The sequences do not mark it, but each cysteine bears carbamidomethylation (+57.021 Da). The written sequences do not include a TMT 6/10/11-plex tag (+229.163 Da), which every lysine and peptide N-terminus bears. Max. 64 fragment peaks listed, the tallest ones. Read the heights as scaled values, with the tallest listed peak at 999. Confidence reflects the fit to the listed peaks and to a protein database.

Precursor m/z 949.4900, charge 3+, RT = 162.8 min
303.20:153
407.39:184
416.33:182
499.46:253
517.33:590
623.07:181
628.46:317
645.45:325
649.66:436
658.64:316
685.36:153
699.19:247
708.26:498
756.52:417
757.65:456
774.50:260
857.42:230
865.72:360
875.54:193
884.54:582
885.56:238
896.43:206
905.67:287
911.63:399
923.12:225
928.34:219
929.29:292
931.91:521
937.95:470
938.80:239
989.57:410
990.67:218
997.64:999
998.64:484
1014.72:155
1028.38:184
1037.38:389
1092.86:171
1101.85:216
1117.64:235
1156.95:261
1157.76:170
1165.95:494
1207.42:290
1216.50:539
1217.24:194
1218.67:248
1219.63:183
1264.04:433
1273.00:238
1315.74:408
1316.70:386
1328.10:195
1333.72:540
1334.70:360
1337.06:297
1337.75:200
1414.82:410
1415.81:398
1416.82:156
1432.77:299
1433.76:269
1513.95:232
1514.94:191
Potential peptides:
* AQGAAQGAIW(kyn)GAVVDTQNTEQTLQR [85%]
Monoisotopic mass: 2845.4521 Da | Intensity explained: 75% | Backbone bonds with an ion: 19 of 24 | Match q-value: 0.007 | Protein match: Laminin subunit beta-2 (Lamb2, Q61292) | Protein's organism: Mus musculus | Precursor neutral mass: 2845.448 Da | Residues whose order the peaks leave open: A1-A5, W10-G11
Fragment assignments: {"y2+": 303.20, "b7++": 407.39, "y3+": 416.33, "y4-H2O+ or b9++": 499.46, "y4+": 517.33, "b11++": 623.07, "b5+": 628.46, "y5+": 645.45, "b12-H2O++": 649.66, "b12++": 658.64, "b13-H2O++": 699.19, "b13++": 708.26, "b6+": 756.52, "b14++": 757.65, "y6+": 774.50, "b16++": 865.72, "y7+": 875.54, "b8+": 884.54, "b8+ isotope": 885.56, "y8+": 989.57, "y8+ isotope": 990.67, "b9+": 997.64, "b9+ isotope": 998.64, "b19-H2O++": 1028.38, "b19++": 1037.38, "b20-H2O++": 1092.86, "b20++": 1101.85, "y9+": 1117.64, "b21++": 1165.95, "b22-H2O++": 1207.42, "b22++": 1216.50, "y10+": 1218.67, "y10+ isotope": 1219.63, "b23++": 1273.00, "b12+": 1315.74, "b12+ isotope": 1316.70, "y11+": 1333.72, "y11+ isotope": 1334.70, "b24++": 1337.06, "b13+": 1414.82, "b13+ isotope": 1415.81, "y12+": 1432.77, "y12+ isotope": 1433.76, "b14+": 1513.95, "b14+ isotope": 1514.94}

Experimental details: Organism of origin: Mus musculus. Protein cleavage by trypsin. For these measurements the instrument was Orbitrap Fusion Lumos and fragmentation was done by CID. MS2 resolution: low (0.5 m/z tolerance).